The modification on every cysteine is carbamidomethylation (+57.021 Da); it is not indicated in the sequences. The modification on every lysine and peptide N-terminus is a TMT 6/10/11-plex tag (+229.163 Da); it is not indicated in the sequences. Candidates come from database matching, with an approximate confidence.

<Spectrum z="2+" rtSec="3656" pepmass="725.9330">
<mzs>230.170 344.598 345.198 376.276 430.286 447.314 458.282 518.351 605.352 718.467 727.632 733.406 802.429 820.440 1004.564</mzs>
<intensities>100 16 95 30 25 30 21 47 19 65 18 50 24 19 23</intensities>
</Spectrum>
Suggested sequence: DIFQSIAAK, 99%
Molecular formula: C61[13C]8H113N13[15N]2O18; Calculated mass: 1449.8597 Da; Protein's organism: Danio rerio
Labelled peaks:
  230.170 intact tag
  345.198 b1
  718.467 y5
  733.406 b4
  518.351 y3
  376.276 y1
  447.314 y2
  430.286 a2
  802.429 b5-H2O
  1004.564 b7
  458.282 b2
  605.352 b3
  820.440 b5

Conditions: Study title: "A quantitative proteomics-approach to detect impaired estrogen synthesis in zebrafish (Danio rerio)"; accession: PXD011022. The analysed material came from Danio rerio. Conditions of this sample: material: testis; time: 21 days exposure. The peptides come from proteins digested with trypsin. Note that the instrument was Q Exactive.